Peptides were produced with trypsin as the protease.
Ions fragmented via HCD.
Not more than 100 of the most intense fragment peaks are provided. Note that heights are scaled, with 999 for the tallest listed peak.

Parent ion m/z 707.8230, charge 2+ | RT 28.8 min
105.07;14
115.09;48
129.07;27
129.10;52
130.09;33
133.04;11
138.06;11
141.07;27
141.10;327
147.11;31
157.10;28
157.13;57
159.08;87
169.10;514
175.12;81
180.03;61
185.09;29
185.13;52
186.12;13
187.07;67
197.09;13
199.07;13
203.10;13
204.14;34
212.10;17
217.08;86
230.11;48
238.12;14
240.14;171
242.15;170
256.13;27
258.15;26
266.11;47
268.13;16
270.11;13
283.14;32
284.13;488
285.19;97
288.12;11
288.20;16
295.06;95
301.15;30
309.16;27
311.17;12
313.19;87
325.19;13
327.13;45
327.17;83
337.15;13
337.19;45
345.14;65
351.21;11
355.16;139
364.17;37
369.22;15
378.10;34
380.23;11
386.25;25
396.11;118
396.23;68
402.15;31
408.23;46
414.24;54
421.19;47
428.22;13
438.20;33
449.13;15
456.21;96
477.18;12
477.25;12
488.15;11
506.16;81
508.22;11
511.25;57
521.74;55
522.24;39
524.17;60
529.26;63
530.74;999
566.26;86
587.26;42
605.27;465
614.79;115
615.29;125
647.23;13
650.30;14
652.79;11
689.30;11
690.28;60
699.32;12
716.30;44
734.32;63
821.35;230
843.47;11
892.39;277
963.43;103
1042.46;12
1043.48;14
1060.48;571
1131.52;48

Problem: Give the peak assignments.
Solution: y1 at 147.11 | y2 at 204.14 | y3 at 364.17 | y4 at 421.19 | y5 at 508.22 | y6 at 605.27 | y7 at 734.32 | y8 at 821.35 | y9 at 892.39 | y10 at 963.43 | y11 at 1060.48 | y11(2+) at 530.74 | y12 at 1131.52 | y12(2+) at 566.26 | y13(2+) at 614.79 | y14(2+) at 650.30 | b2 at 187.07 | b3 at 284.13 | b4 at 355.16 | y1-H2O at 129.10 | y1-NH3 at 130.09 | y2-H2O at 186.12 | y6-H2O at 587.26 | y7-H2O at 716.30 | y11-H2O at 1042.46 | y11-H2O(2+) at 521.74 | y11-NH3(2+) at 522.24 | b3-H2O at 266.11 | b4-H2O at 337.15 | a2 at 159.08 | a3 at 256.13 | a4 at 327.17 | internal-AP-CO at 141.10 | internal-PS-CO at 157.10 | internal-AP at 169.10 | internal-PS at 185.09 | internal-SQ(deam)-H2O at 199.07 | internal-AAS-H2O at 212.10 | internal-SQ(deam) at 217.08 | internal-AAS at 230.11 | internal-APA at 240.14 | internal-ASQ(deam)-H2O at 270.11 | internal-ASQ(deam) at 288.12 | internal-APAA at 311.17 | internal-APAP at 337.19 | internal-PSGC(cam) at 402.15 | internal-PAPAA at 408.23 | internal-PAASQ(deam) at 456.21 | immonium C(cam) at 133.04 | y13(2+) isotope at 615.29

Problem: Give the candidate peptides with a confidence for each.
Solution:
1. DAPAPAASQ(deam)PSGC(cam)GK [confident, 99%]

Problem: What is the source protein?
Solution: Selenocysteine lyase (SCLY, Q96I15), residues 10 to 24.

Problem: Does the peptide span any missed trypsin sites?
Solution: No missed sites.

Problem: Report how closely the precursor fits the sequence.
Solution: Against the calculated m/z of 707.8170, the error is +8.5 ppm.